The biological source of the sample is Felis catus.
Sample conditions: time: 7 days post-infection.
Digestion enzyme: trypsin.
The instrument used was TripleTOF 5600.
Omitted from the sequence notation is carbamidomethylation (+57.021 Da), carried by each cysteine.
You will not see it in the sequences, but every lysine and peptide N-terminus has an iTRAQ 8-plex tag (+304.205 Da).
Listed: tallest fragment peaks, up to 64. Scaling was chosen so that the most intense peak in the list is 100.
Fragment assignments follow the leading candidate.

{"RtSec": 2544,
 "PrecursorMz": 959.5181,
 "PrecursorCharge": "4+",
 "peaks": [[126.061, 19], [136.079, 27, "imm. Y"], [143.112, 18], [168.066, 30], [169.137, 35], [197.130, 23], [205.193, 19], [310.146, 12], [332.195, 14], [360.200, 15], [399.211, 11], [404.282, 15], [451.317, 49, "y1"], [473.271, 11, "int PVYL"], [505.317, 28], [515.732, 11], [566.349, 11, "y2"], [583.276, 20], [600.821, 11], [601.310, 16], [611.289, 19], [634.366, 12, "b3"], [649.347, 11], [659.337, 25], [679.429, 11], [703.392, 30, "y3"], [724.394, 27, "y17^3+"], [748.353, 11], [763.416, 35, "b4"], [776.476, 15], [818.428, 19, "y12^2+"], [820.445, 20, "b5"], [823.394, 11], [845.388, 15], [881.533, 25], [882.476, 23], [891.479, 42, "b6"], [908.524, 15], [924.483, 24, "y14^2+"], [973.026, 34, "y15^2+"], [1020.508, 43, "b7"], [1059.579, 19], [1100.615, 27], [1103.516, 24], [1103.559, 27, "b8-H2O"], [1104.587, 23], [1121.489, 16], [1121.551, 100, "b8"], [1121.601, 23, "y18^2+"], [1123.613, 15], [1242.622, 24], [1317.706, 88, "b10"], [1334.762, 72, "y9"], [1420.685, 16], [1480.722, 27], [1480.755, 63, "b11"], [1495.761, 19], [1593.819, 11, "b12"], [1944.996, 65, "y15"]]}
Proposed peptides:
1) TVEEGAETPVYLALLPPDATEPHGQLVHDK	0.98
Molecular formula: C158[13C]14H272N42[15N]2O54
Theoretical neutral mass: 3834.0301 Da
Matched intensity: 55%
Backbone bonds with an ion: 17 of 29
Protein match: Carbonyl reductase (NADPH) (CBR3, A0ABI8AHP1)
Position in protein: 243-272